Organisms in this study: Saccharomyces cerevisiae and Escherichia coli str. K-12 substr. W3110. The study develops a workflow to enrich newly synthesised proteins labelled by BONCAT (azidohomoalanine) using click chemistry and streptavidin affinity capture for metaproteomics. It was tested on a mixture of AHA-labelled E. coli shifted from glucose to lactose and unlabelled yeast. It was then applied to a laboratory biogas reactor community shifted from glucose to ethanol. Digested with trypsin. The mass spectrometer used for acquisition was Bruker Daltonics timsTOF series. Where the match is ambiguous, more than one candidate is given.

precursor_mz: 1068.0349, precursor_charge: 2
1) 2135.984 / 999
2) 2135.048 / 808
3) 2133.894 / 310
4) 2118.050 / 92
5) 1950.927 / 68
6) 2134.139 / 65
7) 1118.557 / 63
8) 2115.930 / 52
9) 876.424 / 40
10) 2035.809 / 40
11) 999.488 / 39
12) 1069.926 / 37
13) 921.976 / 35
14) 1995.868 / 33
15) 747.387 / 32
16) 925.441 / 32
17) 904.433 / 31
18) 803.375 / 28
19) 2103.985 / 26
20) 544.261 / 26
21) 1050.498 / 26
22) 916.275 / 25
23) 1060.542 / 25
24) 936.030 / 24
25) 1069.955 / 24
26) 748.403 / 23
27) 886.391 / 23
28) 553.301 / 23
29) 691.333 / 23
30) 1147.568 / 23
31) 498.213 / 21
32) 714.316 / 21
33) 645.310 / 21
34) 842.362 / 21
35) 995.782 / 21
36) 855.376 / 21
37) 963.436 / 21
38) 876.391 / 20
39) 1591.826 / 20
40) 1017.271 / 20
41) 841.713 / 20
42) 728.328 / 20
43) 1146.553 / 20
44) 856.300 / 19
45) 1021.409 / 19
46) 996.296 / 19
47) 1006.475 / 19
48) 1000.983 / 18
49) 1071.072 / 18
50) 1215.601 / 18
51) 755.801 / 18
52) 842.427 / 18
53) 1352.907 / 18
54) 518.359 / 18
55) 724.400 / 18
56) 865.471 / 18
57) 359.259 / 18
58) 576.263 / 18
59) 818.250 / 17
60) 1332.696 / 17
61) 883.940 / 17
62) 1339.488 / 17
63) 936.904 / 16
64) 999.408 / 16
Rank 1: ALTEETGTTIEIEDDGTVKI
Conf.: very likely
Molecular formula: C90H151N21O38
Calculated monoisotopic mass: 2134.0529 Da
Intensity explained: 34%
Precursor neutral mass: 2134.055 Da
Fragment assignments: 2135.048: prec | 1950.927: y18 | 1118.557: y10 | 876.424: y8 | 999.488: b10-H2O | 747.387: y7 | 925.441: y17²⁺ | 904.433: b9 | 803.375: b8 | 544.261: b5 | 645.310: b6 | 1591.826: y15 | 1146.553: b11 | 359.259: y3 | 1332.696: y12